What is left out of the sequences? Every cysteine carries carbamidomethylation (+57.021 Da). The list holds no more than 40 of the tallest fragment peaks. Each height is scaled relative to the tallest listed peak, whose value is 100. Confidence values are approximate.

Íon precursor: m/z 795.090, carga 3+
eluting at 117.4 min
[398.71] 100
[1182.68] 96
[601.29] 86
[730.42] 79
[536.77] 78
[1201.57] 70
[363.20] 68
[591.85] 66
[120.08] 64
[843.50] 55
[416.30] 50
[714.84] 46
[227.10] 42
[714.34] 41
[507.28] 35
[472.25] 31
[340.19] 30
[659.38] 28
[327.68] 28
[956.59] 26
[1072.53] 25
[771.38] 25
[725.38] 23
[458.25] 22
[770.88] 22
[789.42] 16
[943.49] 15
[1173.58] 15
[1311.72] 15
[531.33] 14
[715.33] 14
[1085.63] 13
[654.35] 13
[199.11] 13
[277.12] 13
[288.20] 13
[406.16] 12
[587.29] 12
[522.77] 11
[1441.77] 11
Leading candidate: VRGGHFAAFEEPELLAQDIRK
How sure: 0.99
Modified residues: none
Formula: C107H167N31O31
From protein: Epoxide hydrolase 1 (EPHX1, P07099)
Residues: 427-447
Stretches of unproven order: V1-H5, I19-K21
Interpreted peaks:
| m/z | ion |
|---|---|
| 120.08 | b2-NH3^2+ |
| 199.11 | internal-EP-CO |
| 227.10 | internal-EP |
| 277.12 | internal-FE |
| 327.68 | b6^2+ |
| 340.19 | internal-PEL |
| 363.20 | b7^2+ |
| 398.71 | b8^2+ |
| 406.16 | internal-FEE |
| 416.30 | y3 |
| 472.25 | b9^2+ |
| 507.28 | b5 |
| 531.33 | y4 |
| 536.77 | b10^2+ |
| 591.85 | y10^2+ |
| 601.29 | b11^2+ |
| 654.35 | b6 |
| 659.38 | y5 |
| 714.34 | b13^2+ |
| 714.84 | b13^2+ isotope |
| 725.38 | b7 |
| 730.42 | y6 |
| 770.88 | b14^2+ |
| 771.38 | b14^2+ isotope |
| 789.42 | prec-NH3^3+ |
| 843.50 | y7 |
| 943.49 | b9 |
| 956.59 | y8 |
| 1072.53 | b10 |
| 1085.63 | y9 |
| 1173.58 | a11 |
| 1182.68 | y10 |
| 1201.57 | b11 |
| 1311.72 | y11 |

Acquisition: Sample organism: Homo sapiens. Sample conditions: method: Q Exactive, LC-MS/MS. Fragmentation was carried out by HCD.